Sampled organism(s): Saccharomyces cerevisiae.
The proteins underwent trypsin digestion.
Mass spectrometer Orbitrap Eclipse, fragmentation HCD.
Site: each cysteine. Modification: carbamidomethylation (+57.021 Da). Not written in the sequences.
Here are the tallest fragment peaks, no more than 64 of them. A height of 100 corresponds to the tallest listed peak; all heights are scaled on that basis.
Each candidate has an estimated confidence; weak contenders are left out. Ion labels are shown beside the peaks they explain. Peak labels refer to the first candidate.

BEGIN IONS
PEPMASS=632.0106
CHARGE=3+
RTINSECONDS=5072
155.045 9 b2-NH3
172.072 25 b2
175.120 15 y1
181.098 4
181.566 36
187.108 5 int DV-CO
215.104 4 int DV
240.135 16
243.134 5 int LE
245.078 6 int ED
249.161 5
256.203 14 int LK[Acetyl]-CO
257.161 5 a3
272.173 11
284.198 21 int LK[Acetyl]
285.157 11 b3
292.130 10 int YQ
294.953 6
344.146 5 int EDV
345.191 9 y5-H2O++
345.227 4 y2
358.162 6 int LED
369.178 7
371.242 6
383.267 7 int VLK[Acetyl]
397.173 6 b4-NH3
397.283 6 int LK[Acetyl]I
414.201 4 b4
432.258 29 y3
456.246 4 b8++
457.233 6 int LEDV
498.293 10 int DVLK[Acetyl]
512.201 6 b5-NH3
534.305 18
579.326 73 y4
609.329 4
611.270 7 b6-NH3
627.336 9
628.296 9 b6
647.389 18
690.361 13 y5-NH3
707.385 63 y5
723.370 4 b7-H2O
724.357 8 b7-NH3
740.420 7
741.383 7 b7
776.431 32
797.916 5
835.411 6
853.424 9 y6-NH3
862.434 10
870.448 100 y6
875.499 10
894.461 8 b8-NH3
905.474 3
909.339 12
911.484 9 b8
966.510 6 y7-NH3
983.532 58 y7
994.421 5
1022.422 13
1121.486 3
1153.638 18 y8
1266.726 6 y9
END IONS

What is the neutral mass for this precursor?
M = (m/z − 1.00728) × 3 = 1893.010 Da.

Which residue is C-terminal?
Arginine, symbol R.

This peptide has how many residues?
Length: 15 residues.

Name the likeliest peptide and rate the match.
GNLEDVLK[Acetyl]IYQFSK[Acetyl]R
Conf.: 90%

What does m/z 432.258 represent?
The ion y3 accounts for m/z 432.258: the last 3 residues (SKR), charge 1+.